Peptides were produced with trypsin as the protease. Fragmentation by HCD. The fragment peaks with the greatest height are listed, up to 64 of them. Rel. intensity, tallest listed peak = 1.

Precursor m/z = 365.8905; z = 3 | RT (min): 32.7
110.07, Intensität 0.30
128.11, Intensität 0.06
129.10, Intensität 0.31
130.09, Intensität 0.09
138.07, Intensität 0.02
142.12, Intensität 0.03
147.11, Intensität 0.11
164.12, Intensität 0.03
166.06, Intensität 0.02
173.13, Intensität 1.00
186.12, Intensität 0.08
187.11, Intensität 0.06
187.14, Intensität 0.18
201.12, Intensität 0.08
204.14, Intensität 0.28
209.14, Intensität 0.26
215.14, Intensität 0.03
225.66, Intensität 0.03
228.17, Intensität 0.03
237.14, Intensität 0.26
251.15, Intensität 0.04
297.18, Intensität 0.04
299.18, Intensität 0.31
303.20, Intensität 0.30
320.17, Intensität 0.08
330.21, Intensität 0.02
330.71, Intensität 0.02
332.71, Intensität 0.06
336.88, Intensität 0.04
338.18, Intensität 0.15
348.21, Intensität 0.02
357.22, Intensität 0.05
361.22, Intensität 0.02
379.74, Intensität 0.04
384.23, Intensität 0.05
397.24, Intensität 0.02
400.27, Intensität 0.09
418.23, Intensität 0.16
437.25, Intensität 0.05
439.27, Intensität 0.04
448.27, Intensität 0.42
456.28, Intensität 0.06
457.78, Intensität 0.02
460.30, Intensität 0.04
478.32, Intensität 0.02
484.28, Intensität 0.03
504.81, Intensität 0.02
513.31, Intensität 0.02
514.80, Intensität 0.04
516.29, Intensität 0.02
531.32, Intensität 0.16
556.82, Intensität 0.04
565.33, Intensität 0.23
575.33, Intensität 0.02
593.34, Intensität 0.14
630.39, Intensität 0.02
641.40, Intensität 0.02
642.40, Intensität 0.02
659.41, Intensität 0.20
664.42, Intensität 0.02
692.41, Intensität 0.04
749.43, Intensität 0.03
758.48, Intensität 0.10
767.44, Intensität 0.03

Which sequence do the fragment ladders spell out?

The precursor at m/z 365.8905, charge 3+, has a neutral mass of 1094.650 Da.

From a start of water plus a proton (19.018), the y ions read from the C-terminal end:
y1 147.11: +128.09 = K
y2 204.14: +57.03 = G
y3 303.20: +99.06 = V
y4 418.23: +115.03 = D
y5 531.32: +113.09 = L/I
y6 659.41: +128.09 = K
y7 758.48: +99.07 = V
The gap from the last y ion to the whole peptide (MH+) is 337.18, which corresponds to a gap, not read here

b ions in order from the N-terminus, measured from a proton (1.007):
b2 201.12: +200.11 = tentatively L/I + S, or T + V, order unknown
b3 338.18: +137.06 = H
b4 437.25: +99.07 = V

Partial sequence: (200.11 Da)HVKLDVGK. Mass does not tell L from I, so L stands for either.

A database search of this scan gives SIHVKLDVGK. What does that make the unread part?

Gap 200.11 -> SI (200.116)
The whole peptide comes to 1094.645 Da, against 1094.650 measured.

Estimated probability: 99%
Explained peaks: a2 173.13 | y8 2+ 448.27 | y8 3+ 299.18 | y1-H2O 129.10 | y3 303.20 | Imm-H 110.07 | y2 204.14 | int. HV 237.14 | int. HV-CO 209.14 | y6 659.41 | y5 531.32 | y4 418.23 | b3 338.18 | y1 147.11 | y7 758.48 | y1-NH3 130.09 | y2-H2O 186.12 | b3-H2O 320.17 | b2 201.12 | y2-NH3 187.11 | int. VKLD 456.28 | b4 437.25 | int. KLD 357.22 | y7 2+ 379.74 | y8-H2O 2+ 439.27 | int. IH 251.15 | y9 3+ 336.88 | int. VK 228.17 | y5-H2O 513.31 | int. IHVK 478.32 | b6-H2O 2+ 330.71 | y6 2+ 330.21 | y9 2+ 504.81 | y6-H2O 641.40 | b7 2+ 397.24